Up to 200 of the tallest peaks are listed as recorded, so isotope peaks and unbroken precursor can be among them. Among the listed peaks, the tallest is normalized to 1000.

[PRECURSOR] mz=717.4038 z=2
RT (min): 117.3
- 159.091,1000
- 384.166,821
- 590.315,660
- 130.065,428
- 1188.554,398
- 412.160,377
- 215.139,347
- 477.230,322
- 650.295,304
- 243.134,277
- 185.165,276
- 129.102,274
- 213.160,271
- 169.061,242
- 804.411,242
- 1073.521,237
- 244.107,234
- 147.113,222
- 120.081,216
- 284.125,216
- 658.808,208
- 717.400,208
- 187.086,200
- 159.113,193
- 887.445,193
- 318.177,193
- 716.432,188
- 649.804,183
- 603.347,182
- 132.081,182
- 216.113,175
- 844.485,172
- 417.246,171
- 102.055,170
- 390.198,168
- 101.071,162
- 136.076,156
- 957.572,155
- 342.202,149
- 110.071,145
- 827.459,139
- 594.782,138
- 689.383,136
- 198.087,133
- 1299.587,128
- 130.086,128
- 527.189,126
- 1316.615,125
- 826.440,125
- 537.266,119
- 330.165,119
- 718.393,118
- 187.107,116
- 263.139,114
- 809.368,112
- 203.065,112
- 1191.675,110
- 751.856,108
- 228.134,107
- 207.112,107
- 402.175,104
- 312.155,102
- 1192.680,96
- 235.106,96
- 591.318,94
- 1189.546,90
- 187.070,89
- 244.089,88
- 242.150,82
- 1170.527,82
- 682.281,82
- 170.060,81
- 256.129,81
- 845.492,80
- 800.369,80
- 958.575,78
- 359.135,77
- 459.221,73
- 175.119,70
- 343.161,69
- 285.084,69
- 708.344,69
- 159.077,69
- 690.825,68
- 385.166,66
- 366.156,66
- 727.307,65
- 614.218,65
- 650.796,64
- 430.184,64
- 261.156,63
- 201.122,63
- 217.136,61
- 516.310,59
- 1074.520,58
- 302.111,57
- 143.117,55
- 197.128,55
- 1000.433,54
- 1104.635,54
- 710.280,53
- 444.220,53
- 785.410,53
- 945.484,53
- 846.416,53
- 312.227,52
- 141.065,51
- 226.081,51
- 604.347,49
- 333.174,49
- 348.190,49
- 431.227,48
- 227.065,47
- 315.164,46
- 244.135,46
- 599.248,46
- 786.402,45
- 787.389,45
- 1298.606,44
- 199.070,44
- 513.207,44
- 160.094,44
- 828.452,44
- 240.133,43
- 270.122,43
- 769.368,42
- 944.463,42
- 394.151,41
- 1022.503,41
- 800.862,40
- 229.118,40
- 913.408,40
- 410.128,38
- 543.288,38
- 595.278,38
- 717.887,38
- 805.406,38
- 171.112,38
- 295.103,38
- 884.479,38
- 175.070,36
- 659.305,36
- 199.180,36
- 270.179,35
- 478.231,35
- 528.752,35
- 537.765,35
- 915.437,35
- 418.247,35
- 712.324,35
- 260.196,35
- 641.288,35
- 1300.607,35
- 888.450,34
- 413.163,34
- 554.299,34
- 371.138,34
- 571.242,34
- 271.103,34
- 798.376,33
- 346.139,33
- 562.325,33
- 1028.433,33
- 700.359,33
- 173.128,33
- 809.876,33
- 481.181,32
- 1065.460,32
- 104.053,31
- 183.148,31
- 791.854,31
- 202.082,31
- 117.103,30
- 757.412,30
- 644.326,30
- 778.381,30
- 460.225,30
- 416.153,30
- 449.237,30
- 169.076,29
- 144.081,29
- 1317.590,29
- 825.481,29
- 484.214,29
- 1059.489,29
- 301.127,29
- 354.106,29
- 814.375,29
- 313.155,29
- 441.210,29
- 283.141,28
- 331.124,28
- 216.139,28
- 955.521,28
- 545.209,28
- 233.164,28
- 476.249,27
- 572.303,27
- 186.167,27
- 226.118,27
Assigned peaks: imm(Q) (101.071); imm(E) (102.055); imm(F) (120.081); y1-18 (129.102); y1-17 (130.086); y1 (147.113); a2 (215.139); b2 (243.134); b2+i (244.135); y2 (261.156); b3-18 (312.155); b3-18+i (313.155); y3 (318.177); b3 (330.165); SFL internal (348.190); y4 (417.246); y4+i (418.247); a4 (449.237); b4-18 (459.221); b4-18+i (460.225); SFLQ internal (476.249); b4 (477.230); b4+i (478.231); y5 (516.310); a5 (562.325); b5-18 (572.303); b5 (590.315); b5+i (591.318); y6 (603.347); y6+i (604.347); b6-18 (700.359); prec^2 (717.400); y8-17 (827.459); y8 (844.485); y8+i (845.492); y9 (957.572); y9+i (958.575); y10 (1104.635); y11 (1191.675); y11+i (1192.680)
Peptide matches:
1. LESFLQLSVVGNK - confident
Modifications: none; Calculated mass: 1432.7926 Da; Bonds covered: 10 of 12; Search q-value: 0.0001; Source protein: Collagen alpha-4(VI) chain (Col6a4, A2AX52); Observed mass: 1432.793 Da; Order taken from the database: L1-E2, Q6-L7

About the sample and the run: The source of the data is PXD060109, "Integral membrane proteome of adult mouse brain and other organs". The sample is from Mus musculus. Sample conditions: genotype: wild type; material: intestine; extract: integral membrane fraction (carbonate-extracted); time: adult. Proteolysis was carried out with trypsin.